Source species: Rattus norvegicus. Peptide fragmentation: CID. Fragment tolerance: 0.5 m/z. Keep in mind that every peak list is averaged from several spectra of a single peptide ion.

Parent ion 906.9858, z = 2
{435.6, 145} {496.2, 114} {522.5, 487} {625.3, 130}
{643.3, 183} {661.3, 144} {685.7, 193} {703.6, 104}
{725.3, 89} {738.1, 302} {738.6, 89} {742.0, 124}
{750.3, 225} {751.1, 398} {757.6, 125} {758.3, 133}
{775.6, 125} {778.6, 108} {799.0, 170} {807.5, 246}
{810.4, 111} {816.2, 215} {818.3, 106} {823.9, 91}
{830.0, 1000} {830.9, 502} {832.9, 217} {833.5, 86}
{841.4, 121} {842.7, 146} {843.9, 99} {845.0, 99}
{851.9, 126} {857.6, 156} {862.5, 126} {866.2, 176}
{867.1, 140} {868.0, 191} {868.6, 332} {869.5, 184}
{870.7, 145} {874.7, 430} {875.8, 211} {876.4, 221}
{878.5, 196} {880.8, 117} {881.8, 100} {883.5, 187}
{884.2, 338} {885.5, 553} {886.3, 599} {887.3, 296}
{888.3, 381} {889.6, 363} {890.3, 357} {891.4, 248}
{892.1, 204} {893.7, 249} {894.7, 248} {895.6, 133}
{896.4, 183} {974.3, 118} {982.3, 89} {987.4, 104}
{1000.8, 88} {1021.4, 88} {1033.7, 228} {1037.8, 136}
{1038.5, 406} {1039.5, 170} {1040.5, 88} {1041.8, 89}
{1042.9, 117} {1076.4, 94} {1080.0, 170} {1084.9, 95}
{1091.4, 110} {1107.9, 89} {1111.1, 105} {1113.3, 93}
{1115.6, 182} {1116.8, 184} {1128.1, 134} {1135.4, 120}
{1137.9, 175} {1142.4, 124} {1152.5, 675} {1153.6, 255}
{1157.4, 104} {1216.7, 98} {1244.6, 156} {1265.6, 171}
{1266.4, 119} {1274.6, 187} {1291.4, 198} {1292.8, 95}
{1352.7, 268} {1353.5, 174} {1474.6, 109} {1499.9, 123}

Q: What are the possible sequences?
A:
#1 TVIFSINQPQYSIFR, 99%

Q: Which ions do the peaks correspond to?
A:
1152.5 y9
885.5 b8-18
522.5 y4
1038.5 y8
1352.7 y11
1153.6 y9 iso1
1274.6 b11-17
643.3 b6-18
1353.5 y11 iso1
1265.6 y10
1039.5 y8 iso1
661.3 b6
758.3 b7-17
775.6 b7
1499.9 y12
1266.4 y10 iso1